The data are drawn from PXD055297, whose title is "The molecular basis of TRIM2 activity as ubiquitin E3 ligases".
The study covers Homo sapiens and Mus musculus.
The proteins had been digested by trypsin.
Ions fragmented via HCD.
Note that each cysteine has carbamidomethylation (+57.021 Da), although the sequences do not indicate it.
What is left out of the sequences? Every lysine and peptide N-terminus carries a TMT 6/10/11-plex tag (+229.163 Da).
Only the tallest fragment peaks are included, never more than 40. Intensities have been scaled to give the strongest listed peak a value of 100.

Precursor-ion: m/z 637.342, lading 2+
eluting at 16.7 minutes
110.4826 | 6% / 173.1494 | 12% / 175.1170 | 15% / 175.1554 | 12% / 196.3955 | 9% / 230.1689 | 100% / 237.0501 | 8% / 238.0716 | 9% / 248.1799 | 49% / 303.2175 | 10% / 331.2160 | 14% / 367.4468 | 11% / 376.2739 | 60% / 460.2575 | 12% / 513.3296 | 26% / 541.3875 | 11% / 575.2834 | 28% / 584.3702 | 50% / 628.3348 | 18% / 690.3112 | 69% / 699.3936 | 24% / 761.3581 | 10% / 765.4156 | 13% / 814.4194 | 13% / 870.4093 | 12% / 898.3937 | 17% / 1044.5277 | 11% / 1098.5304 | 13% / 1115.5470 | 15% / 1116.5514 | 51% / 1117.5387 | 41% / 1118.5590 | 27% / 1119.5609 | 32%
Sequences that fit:
#1 TEDDAHK - 0.99
PTMs: only the fixed ones
Formula: C48[13C]8H90N12[15N]2O19
Theoretical neutral mass: 1272.6716 Da
Intensity explained: 52%
Precursor neutral mass: 1272.669 Da
Interpreted peaks:
  376.2739 y1 +K
  513.3296 y2 +H
  584.3702 y3 +A
  699.3936 y4 +D
  814.4194 y5 +D
  331.2160 b1 +T
  460.2575 b2 +E
  575.2834 b3 +D
  690.3112 b4 +D
  303.2175 a1
  628.3348 precursor-H2O++
  230.1689 cleaved tag